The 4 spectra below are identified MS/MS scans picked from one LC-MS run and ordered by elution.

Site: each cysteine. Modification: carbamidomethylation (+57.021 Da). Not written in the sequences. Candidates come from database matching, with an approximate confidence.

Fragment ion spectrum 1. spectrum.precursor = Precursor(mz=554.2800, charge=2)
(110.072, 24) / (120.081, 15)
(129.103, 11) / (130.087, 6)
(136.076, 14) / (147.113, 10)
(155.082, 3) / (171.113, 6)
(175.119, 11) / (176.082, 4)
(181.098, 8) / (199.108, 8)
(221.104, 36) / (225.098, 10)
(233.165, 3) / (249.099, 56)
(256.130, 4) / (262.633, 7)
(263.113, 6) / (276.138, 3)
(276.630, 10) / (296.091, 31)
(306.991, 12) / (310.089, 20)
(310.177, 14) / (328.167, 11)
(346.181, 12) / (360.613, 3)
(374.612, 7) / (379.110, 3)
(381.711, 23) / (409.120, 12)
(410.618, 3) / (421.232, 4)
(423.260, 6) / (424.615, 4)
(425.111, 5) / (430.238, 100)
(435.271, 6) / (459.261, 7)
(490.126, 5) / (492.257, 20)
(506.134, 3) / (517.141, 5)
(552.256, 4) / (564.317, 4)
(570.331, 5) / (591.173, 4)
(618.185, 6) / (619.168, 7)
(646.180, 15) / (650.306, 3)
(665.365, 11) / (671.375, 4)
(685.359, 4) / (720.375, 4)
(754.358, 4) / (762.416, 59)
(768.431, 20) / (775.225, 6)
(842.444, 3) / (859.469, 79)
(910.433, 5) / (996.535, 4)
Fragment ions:
110.072 → H immonium
120.081 → F immonium
171.113 → PT-CO internal
175.119 → y(1)
181.098 → PT-H2O internal
199.108 → PT internal
221.104 → a(2)
249.099 → b(2)
381.711 → y(6)++
421.232 → y(7)-H2O++
430.238 → y(7)++
435.271 → y(3)
564.317 → y(4)
665.365 → y(5)
685.359 → PPTEFI internal
762.416 → y(6)
842.444 → y(7)-NH3
859.469 → y(7)
996.535 → y(8)
Possible peptides:
1) [-17.0265]-QHPPTEFIR (prob. 90%)
Theoretical neutral mass: 1106.5509 Da
Matched intensity: 56%
Protein's organism: Homo sapiens

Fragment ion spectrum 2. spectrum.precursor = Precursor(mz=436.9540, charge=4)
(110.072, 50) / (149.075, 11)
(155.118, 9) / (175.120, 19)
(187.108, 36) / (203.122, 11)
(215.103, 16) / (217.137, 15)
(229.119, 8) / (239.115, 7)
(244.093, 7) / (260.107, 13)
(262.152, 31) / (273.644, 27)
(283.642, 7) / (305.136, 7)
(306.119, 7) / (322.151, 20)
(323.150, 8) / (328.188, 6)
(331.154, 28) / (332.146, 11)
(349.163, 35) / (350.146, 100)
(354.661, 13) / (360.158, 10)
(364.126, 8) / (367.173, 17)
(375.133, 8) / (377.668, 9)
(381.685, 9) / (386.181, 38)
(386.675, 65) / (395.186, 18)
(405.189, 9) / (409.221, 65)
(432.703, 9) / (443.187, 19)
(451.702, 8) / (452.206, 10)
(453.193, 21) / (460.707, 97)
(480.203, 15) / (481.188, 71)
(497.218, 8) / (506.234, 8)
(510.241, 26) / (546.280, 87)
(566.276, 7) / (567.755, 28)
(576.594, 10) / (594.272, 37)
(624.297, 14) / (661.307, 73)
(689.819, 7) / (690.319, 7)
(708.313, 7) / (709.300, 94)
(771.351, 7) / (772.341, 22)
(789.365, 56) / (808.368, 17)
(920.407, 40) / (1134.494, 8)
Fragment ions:
110.072 → H immonium
175.120 → y(1)
187.108 → DV-CO internal
215.103 → DV internal
229.119 → LD internal
239.115 → TH internal
244.093 → QD internal
260.107 → MQ internal
262.152 → y(2)
273.644 → y(4)++
322.151 → y(5)-H2O++
328.188 → LDV internal
331.154 → y(5)++
349.163 → b(3)-H2O
350.146 → b(3)-NH3
354.661 → b(6)-H2O++
360.158 → MLD internal
367.173 → b(3)
375.133 → MQD internal
386.181 → y(6)-H2O++
386.675 → y(6)-NH3++
395.186 → y(6)++
409.221 → y(3)
451.702 → y(7)-H2O++
460.707 → y(7)++
480.203 → b(4)-H2O
481.188 → b(4)-NH3
497.218 → HMLD internal
510.241 → y(8)++
546.280 → y(4)
567.755 → y(9)++
594.272 → b(5)-NH3
624.297 → y(10)++
661.307 → y(5)
689.819 → y(11)++
690.319 → y(11)++ 13C
708.313 → b(6)-H2O
709.300 → b(6)-NH3
771.351 → y(6)-H2O
772.341 → y(6)-NH3
789.365 → y(6)
808.368 → b(7)-NH3
920.407 → y(7)
1134.494 → y(9)
Possible peptides:
1) QTHMLDVMQDHFSR (prob. 99%)
Theoretical neutral mass: 1743.7821 Da
Matched intensity: 87%
Protein's organism: Homo sapiens

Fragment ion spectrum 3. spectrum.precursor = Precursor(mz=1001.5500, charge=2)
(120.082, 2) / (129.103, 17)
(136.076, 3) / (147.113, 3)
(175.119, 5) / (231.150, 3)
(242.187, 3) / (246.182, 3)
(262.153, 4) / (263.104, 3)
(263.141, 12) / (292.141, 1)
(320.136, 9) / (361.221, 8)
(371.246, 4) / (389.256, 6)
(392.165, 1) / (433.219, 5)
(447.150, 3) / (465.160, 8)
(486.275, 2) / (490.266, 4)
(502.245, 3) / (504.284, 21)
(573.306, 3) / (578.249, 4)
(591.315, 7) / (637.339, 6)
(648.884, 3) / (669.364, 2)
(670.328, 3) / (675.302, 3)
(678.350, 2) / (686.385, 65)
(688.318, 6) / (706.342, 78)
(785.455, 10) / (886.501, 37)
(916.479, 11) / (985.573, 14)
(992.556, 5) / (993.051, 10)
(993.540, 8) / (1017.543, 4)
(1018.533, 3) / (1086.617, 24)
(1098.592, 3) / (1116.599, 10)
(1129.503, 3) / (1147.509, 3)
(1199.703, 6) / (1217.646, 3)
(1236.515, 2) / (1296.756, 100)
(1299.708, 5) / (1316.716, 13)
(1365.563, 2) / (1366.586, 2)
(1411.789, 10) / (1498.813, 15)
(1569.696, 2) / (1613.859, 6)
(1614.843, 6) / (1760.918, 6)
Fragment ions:
120.082 → F immonium
175.119 → y(1)
242.187 → b(2)
262.153 → y(2)
263.104 → FD internal
361.221 → y(3)
371.246 → b(3)-H2O
389.256 → b(3)
465.160 → FDSD internal
486.275 → b(4)-H2O
490.266 → y(4)
504.284 → b(4)
573.306 → b(5)-H2O
591.315 → b(5)
648.884 → y(12)++
669.364 → y(6)-NH3
678.350 → a(6)
686.385 → y(6)
706.342 → b(6)
785.455 → y(7)
886.501 → y(8)
916.479 → b(8)
985.573 → y(9)
992.556 → parent-H2O++
993.051 → parent-H2O++ 13C
1086.617 → y(10)
1098.592 → b(10)-H2O
1116.599 → b(10)
1199.703 → y(11)
1217.646 → b(11)
1296.756 → y(12)
1316.716 → b(12)
1411.789 → y(13)
1498.813 → y(14)
1613.859 → y(15)
1760.918 → y(16)
Possible peptides:
1) KLFDSDPITVTVPVEVSR (prob. 99%)
Theoretical neutral mass: 2001.0783 Da
Matched intensity: 80%
Protein's organism: Homo sapiens

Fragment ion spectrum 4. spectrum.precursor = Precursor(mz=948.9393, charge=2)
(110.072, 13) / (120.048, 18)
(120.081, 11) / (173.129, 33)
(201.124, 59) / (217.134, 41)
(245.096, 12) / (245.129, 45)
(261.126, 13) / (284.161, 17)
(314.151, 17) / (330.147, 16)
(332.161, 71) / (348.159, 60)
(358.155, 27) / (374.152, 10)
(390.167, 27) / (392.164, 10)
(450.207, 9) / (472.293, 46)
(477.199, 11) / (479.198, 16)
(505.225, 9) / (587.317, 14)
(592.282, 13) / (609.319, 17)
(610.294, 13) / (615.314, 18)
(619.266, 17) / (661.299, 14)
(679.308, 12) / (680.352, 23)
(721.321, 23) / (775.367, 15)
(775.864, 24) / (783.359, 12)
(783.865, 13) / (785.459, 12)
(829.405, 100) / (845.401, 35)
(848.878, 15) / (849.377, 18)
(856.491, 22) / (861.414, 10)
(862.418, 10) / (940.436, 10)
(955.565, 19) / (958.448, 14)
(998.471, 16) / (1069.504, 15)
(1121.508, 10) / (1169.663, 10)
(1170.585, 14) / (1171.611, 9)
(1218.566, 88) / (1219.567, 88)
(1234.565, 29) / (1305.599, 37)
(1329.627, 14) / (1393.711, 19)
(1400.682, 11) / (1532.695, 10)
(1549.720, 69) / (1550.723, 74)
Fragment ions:
110.072 → H immonium
120.081 → F immonium
173.129 → a(2)
201.124 → b(2)
217.134 → PF-CO internal
245.096 → M[+15.9949]P internal
245.129 → PF internal
261.126 → LM[+15.9949] internal
284.161 → b(3)-CH4SO
314.151 → PFS-H2O internal
330.147 → b(3)-H2O
332.161 → PFS internal
348.159 → b(3)
358.155 → y(3)
390.167 → PYE internal
392.164 → M[+15.9949]PF internal
477.199 → SPYE internal
479.198 → M[+15.9949]PFS internal
505.225 → y(4)
592.282 → b(5)
609.319 → PLNFH internal
615.314 → b(6)-CH4SO
619.266 → y(5)
661.299 → b(6)-H2O
679.308 → b(6)
680.352 → PLNFHA internal
721.321 → PFSPYE internal
775.367 → y(13)++
775.864 → y(13)++ 13C
829.405 → y(7)
848.878 → y(14)++
849.377 → y(14)++ 13C
940.436 → parent-NH3++
958.448 → y(8)
1121.508 → y(9)
1218.566 → y(10)
1219.567 → y(10) 13C
1305.599 → y(11)
1532.695 → y(13)-NH3
1549.720 → y(13)
1550.723 → y(13) 13C
Possible peptides:
1) SLM[+15.9949]PFSPYEPLNFHAM (prob. 99%)
Theoretical neutral mass: 1895.8586 Da
Matched intensity: 76%
Protein's organism: Homo sapiens

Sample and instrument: Species: Homo sapiens. Fragmentation type: HCD.